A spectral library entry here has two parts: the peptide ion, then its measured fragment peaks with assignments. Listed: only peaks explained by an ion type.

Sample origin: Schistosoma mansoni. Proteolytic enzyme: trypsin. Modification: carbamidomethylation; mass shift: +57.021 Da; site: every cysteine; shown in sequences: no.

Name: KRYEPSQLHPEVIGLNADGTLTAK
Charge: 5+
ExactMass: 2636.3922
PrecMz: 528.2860
mz: [186.087, 187.071, 187.144, 197.129, 199.108, 200.139, 201.124, 215.139, 218.150, 227.102, 228.135, 319.198, 326.171, 414.271, 432.282, 496.277, 533.329, 572.341, 577.309, 590.351, 687.368, 705.377, 732.884, 758.403, 776.413, 1002.536, 1139.594, 1365.692, 1634.858]
i: [8, 9, 13, 12, 8, 10, 7, 10, 23, 16, 6, 34, 16, 5, 37, 6, 8, 9, 6, 100, 21, 73, 14, 11, 26, 23, 79, 16, 50]
ann: ["NA internal", "AD internal", "TL-CO internal", "TL-H2O internal", "EP-CO internal", "y2-H2O", "y2-NH3", "TL internal", "y2", "EP internal", "LN internal", "y3", "PEV internal", "y4-H2O", "y4", "PEVIG internal", "y5", "y6-H2O", "b4", "y6", "y7-H2O", "y7", "b12²⁺", "y8-H2O", "y8", "b8", "b9", "b11", "b14"]
Conf.: firm